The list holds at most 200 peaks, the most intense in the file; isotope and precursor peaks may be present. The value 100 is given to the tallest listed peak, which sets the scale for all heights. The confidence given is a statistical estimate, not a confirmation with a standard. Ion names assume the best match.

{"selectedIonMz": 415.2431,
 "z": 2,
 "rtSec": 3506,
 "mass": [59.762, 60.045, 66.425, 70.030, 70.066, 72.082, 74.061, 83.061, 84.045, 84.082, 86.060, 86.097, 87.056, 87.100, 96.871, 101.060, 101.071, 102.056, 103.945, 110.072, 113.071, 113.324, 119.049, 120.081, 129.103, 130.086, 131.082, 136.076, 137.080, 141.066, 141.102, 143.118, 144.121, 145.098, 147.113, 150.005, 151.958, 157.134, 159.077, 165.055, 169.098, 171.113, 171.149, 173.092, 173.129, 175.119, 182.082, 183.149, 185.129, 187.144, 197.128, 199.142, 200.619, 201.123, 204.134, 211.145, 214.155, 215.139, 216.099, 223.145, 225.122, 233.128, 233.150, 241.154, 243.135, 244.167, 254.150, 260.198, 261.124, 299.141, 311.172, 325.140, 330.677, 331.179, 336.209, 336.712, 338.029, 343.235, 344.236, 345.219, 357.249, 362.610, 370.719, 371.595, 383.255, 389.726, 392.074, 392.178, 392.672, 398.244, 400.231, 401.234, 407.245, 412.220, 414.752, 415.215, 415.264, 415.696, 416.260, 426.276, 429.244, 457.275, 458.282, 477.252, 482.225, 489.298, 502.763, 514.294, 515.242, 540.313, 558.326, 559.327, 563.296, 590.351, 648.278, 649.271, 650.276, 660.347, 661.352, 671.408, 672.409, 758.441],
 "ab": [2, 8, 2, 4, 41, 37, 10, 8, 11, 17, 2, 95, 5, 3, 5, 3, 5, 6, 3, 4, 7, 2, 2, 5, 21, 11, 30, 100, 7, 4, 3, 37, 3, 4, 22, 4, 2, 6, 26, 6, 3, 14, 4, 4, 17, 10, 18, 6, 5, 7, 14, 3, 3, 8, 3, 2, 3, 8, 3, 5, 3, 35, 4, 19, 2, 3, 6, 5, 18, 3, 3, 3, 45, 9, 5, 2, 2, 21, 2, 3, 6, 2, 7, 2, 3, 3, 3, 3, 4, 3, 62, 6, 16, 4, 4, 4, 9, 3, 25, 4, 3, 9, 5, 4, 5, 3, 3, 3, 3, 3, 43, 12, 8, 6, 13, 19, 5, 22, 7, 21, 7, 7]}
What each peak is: 147.113 = y1+, 343.235 = y3+, 457.275 = y4+, 558.326 = y5+, 671.408 = y6+, 336.209 = y6++, 758.441 = y7+, 159.077 = b2+, 129.103 = y1-H2O+, 130.086 = y1-NH3+, 540.313 = y5-H2O+, 370.719 = y7-H2O++, 141.066 = b2-H2O+, 254.150 = b3-H2O+, 131.082 = a2+, 244.167 = a3+, 311.172 = int. NPV, 412.220 = int. TNPV, 60.045 = S immonium, 70.066 = P immonium, 72.082 = V immonium, 74.061 = T immonium, 84.082 = K-NH3 immonium, 86.097 = L/I immonium, 87.056 = N immonium, 87.100 = L/I immonium iso1, 336.712 = y6++ iso1, 344.236 = y3+ iso1, 458.282 = y4+ iso1, 559.327 = y5+ iso1, 672.409 = y6+ iso1
Top hit: ASLTNPVK - near certain, 99%
PTMs: none
Molecular formula: C36H64N10O12
Mass error: +1.4 ppm
Intensity explained: 38%
Bonds covered: 6 of 7
Protein match: ATP-dependent rRNA helicase RRP3 (RRP3, P38712)
Order not fixed by the main ion series: P6-V7

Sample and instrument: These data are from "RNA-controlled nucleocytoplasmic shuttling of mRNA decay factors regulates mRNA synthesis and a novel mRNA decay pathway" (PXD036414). Source organism: Saccharomyces cerevisiae. The study asks how nucleocytoplasmic shuttling of the yeast mRNA decay factor Xrn1, imported by the karyopherin Kap120 through two nuclear localization sequences, controls mRNA synthesis and decay. Proteomics runs profile the interactome of FLAG-tagged Xrn1 purified from yeast. The digest was prepared with trypsin. The instrument was Q Exactive, and the fragmentation method was HCD.